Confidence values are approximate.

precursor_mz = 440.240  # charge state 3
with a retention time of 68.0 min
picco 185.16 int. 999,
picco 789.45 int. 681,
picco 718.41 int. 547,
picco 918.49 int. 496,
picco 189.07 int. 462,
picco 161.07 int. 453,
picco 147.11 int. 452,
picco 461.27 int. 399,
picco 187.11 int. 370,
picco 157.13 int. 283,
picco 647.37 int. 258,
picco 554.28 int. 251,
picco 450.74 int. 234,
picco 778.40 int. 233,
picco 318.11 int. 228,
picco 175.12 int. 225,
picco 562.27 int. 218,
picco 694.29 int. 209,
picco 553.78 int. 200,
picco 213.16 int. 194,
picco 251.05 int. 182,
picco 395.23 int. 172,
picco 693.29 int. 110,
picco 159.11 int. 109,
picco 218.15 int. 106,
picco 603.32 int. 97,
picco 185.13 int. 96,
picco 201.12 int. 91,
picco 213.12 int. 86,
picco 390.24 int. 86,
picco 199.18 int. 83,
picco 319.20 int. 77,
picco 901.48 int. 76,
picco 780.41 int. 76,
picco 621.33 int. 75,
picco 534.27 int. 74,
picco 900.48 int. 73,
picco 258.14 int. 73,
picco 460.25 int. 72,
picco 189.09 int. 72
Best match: LVGMEAAK(cm)AATAK (confidence 0.75)
Measured neutral mass: 1317.698 Da
Explained peaks: 147.11 -> y(1), 161.07 -> int(GM-CO), 185.16 -> a(2), 187.11 -> y(4)-NH3++, 189.07 -> int(GM), 201.12 -> y(2)-NH3, 213.16 -> b(2), 218.15 -> y(2), 258.14 -> int(AK(cm)), 318.11 -> int(GME), 319.20 -> y(3), 390.24 -> y(4), 395.23 -> y(8)++, 450.74 -> y(9)-H2O++, 461.27 -> y(5), 553.78 -> y(11)++, 554.28 -> y(11)++ M+1, 603.32 -> y(12)++, 647.37 -> y(6), 718.41 -> y(7), 789.45 -> y(8), 900.48 -> y(9)-H2O, 901.48 -> y(9)-H2O M+1, 918.49 -> y(9)

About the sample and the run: Sample details: organism: Bdellovibrio bacteriovorus; material: cells; extract: whole cell extract; method: Q Exactive, HCD, 120 min gradient. Digestion protease: trypsin. Fragmentation method: HCD.